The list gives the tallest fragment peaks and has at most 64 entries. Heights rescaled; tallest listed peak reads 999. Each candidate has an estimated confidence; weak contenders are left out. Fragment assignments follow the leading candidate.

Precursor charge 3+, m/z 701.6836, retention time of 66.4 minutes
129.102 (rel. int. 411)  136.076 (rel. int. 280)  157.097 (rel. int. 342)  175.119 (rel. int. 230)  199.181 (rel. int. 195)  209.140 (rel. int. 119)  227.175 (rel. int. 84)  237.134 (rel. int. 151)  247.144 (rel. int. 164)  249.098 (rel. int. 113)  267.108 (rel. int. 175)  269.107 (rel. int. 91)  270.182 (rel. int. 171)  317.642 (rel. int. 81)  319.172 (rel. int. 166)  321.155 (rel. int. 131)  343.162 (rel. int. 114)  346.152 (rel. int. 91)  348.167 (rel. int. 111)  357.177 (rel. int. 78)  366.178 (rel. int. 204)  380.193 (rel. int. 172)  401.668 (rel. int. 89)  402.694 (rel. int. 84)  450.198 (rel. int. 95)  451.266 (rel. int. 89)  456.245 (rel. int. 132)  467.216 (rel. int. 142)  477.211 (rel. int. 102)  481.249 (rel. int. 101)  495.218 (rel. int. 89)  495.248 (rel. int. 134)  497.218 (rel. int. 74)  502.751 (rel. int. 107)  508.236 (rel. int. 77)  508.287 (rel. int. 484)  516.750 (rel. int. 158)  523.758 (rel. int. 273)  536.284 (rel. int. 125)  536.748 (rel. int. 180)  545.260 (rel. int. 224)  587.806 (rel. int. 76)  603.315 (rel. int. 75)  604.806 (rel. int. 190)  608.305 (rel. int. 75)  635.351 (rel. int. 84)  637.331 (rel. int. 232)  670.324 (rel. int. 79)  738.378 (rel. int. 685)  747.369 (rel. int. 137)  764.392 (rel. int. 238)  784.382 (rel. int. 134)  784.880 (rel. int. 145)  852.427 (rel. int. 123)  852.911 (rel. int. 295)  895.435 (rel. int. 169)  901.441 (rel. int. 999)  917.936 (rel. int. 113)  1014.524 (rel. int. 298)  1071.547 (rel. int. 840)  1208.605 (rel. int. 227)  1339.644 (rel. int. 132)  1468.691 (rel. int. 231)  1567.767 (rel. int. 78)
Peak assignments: a(1) at 129.102, Y immonium at 136.076, b(1) at 157.097, y(1) at 175.119, internal HV-CO at 209.140, internal HV at 237.134, internal EH-H2O at 249.098, internal EH at 267.108, internal MH at 269.107, b(2) at 270.182, y(5) 2+ at 319.172, y(2)-NH3 at 321.155, internal EHV-H2O at 348.167, internal EHV at 366.178, internal LEH at 380.193, y(3) at 451.266, internal EHVE at 495.218, internal HVEM at 497.218, y(4) at 508.287, b(8) 2+ at 516.750, b(4) at 536.284, b(9) 2+ at 545.260, y(10) 2+ at 604.806, b(5) at 635.351, y(5) at 637.331, y(11) 2+ at 670.324, y(6) at 738.378, b(6) at 764.392, y(13) 2+ at 784.382, y(13) 2+ isotope at 784.880, y(14) 2+ at 852.911, b(7) at 895.435, y(7) at 901.441, y(8) at 1014.524, y(9) at 1071.547, y(10) at 1208.605, y(11) at 1339.644, y(12) at 1468.691, y(13) at 1567.767
First choice: (carb)-LLEHVEMHGLYTEGLYR
Reliability: 99%
PTMs: carbamylation on the N-terminus
Share of listed intensity explained: 76%
Backbone bonds with an ion: 15 of 16
Protein: Unconventional myosin-IXb (MYO9B, Q13459)
Residues: 1719-1735
Organism: Homo sapiens

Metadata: Sampled organism(s): Homo sapiens. The sample: clinical group: histologically normal; time: adult; material: CD4+ T cells; extract: basic reversed-phase peptide fractionation; method: basic reversed-phase fractionation, LTQ Orbitrap Elite; fraction: 17. Digestion was done with trypsin. The fragmentation method was HCD.